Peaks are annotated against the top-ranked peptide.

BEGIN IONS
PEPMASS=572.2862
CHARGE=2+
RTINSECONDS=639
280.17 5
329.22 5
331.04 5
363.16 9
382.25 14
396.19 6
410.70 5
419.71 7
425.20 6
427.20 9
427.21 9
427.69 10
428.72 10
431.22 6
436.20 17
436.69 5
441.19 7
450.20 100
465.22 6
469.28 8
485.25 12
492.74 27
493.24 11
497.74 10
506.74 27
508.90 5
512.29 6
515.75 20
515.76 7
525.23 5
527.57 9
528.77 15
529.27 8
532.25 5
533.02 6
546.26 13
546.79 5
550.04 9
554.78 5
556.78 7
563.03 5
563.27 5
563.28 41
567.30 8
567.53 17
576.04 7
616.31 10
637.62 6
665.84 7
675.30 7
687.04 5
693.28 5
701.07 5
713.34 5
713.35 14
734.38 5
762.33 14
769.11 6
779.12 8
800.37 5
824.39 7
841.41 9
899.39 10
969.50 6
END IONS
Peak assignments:
y3 382.25
y4 469.28
y6 713.35
y7 841.41
y8 969.50
y8++ 485.25
y9++ 528.77
b4 431.22
b5 546.26
b6 675.30
b7 762.33
b8 899.39
b8++ 450.20
b9++ 506.74
y7-NH3 824.39
b8-H2O++ 441.19
b9-H2O++ 497.74
precursor-H2O++ 563.28
Sequence: SSKQDESHLL
Confidence in the match: secure, 99%
Lower-ranked matches: n/a
Formula: C47H78N14O19
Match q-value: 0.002
Species: Mus musculus
Measured neutral mass: 1142.558 Da
Residues the ladder does not order: none

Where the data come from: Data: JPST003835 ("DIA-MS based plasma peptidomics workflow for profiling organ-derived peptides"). Source species: Mus musculus. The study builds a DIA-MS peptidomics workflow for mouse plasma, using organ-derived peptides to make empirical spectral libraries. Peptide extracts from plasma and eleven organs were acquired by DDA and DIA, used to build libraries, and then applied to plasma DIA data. Sample details: material: cerebellum; extract: endogenous peptide extract. The experiment did not involve protease digestion of the sample. The mass spectrometer was timsTOF HT.